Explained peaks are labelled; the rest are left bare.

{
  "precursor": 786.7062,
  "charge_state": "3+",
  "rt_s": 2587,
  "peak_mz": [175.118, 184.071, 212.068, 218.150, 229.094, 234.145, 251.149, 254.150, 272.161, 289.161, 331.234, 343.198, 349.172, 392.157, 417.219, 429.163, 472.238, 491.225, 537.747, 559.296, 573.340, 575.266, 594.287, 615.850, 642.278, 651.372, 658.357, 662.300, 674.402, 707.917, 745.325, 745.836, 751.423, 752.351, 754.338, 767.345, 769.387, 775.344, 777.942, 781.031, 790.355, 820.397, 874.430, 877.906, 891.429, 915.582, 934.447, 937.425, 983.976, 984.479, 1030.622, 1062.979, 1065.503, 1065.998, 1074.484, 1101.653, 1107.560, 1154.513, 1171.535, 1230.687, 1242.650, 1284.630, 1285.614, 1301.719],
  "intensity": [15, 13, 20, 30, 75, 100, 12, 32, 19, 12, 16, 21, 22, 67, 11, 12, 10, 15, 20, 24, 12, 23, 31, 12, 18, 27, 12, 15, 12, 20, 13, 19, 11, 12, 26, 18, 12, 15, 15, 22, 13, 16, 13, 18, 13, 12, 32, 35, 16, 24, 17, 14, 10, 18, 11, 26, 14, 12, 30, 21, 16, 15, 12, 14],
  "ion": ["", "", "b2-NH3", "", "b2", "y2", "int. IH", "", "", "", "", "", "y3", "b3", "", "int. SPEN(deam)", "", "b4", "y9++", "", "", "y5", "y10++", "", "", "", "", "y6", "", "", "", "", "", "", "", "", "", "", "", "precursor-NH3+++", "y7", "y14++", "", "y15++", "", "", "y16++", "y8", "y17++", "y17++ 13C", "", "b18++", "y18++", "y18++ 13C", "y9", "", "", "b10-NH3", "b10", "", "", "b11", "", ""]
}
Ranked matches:
* NNYVLDHTVDIHFQSPEN(deam)SK | very high
Elemental formula: C103H152N28O36 | Precursor error: +1.9 ppm | Protein match: Apolipophorin (PSYICH_LOCUS3168, A0A9P0CET2) | Taxon: Psylliodes chrysocephalus | Precursor neutral mass: 2357.097 Da | Stretches of unproven order: H7-D10, P16-E17, S19-K20

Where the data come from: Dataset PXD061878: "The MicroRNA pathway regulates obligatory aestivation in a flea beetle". Sample from Psylliodes chrysocephalus. Recorded for this sample: material: whole body, adult females (pool of 4). Proteins were subjected to digestion with trypsin. Fragmentation: HCD; instrument: Q Exactive.